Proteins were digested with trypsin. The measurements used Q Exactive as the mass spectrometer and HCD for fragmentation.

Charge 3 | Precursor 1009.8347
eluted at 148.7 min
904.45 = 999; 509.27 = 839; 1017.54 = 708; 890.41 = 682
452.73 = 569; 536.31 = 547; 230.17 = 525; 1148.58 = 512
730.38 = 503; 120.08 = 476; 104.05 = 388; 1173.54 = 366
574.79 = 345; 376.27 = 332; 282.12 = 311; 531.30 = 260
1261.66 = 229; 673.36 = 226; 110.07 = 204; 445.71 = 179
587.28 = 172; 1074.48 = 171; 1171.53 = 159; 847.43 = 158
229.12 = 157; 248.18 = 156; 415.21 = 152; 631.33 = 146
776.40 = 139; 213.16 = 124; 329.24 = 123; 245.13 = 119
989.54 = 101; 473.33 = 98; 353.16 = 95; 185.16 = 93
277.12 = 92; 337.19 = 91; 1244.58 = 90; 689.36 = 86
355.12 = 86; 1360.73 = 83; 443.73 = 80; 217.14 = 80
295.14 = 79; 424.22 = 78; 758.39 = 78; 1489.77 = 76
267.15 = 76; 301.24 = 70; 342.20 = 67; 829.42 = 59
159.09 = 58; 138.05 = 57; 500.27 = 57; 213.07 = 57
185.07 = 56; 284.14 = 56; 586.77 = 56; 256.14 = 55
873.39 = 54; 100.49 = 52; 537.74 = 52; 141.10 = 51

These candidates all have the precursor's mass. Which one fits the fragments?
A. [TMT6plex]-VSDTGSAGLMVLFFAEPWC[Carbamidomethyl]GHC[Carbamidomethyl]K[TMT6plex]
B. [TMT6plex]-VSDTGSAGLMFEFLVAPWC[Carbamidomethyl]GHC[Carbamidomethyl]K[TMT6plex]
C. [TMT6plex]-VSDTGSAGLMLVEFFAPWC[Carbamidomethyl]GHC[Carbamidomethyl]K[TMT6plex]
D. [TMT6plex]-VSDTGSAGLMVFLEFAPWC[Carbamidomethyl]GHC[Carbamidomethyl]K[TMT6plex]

C. b and y ions matched to peaks: 18 for A, 18 for B, 21 for C and 18 for D.

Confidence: very strong
Peak assignments:
| m/z | ion |
|---|---|
| 376.27 | y1 |
| 536.31 | y2 |
| 673.36 | y3 |
| 337.19 | y3²⁺ |
| 730.38 | y4 |
| 890.41 | y5 |
| 445.71 | y5²⁺ |
| 1173.54 | y7 |
| 587.28 | y7²⁺ |
| 1244.58 | y8 |
| 329.24 | b1 |
| 531.30 | b3 |
| 689.36 | b5 |
| 776.40 | b6 |
| 847.43 | b7 |
| 904.45 | b8 |
| 1017.54 | b9 |
| 1148.58 | b10 |
| 1261.66 | b11 |
| 1360.73 | b12 |
| 1489.77 | b13 |
| 873.39 | y5-NH3 |
| 758.39 | b6-H2O |
| 829.42 | b7-H2O |
| 301.24 | a1 |
| 989.54 | a9 |
| 185.16 | internal LV-CO |
| 213.16 | internal LV |
| 217.14 | internal LM-CO |
| 229.12 | internal VE |
| 245.13 | internal LM |
| 256.14 | internal PW-CO |
| 267.15 | internal FF-CO |
| 277.12 | internal EF |
| 284.14 | internal PW |
| 295.14 | internal FF |
| 342.20 | internal LVE |
| 355.12 | internal C[Carbamidomethyl]GH |
| 104.05 | imm M |
| 110.07 | imm H |
| 120.08 | imm F |
| 159.09 | imm W |
| 230.17 | whole tag |